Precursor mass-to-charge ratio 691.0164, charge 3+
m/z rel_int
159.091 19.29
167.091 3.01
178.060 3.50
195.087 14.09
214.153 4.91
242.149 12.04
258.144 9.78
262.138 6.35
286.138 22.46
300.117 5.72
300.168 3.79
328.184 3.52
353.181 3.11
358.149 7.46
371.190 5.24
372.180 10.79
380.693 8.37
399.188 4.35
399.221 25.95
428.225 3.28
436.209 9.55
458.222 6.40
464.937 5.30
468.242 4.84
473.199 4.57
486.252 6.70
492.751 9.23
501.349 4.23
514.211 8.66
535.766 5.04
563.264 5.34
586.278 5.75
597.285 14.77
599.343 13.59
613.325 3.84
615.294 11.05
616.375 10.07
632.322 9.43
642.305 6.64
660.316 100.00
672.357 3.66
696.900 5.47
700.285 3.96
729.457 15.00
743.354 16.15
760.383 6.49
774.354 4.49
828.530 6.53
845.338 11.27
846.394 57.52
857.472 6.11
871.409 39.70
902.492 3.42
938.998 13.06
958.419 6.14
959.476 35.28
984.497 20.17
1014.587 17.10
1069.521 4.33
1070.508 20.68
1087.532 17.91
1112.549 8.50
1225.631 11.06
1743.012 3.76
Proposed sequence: (cam)-VELSEQQLQLWPSDVDK - 65%; or VE(cam)LSEQQLQLWPSDVDK - 5%; or something else - 30%
Neutral mass: 2070.027 Da
Assignments (top candidate):
159.09 → W immonium
214.15 → int QL-CO
242.15 → int QL
258.14 → a2
262.14 → y2
286.14 → b2
300.12 → int PSD
300.17 → int LW
399.19 → int PSDV
399.22 → b3
428.23 → int QLW
458.22 → y4-H2O
468.24 → b4-H2O
473.20 → int SEQQ
486.25 → b4
514.21 → int PSDVD
563.26 → y5
597.29 → b5-H2O
615.29 → b5
642.31 → y6-H2O
660.32 → y6
743.35 → b6
846.39 → y7
871.41 → b7
959.48 → y8
984.50 → b8
1069.52 → y9-H2O
1070.51 → y9-NH3
1087.53 → y9
1112.55 → b9
1225.63 → b10

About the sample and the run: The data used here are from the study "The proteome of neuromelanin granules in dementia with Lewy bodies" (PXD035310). Sample: Homo sapiens. Cleavage enzyme: trypsin. For these measurements the instrument was Orbitrap Fusion Lumos and fragmentation was done by HCD.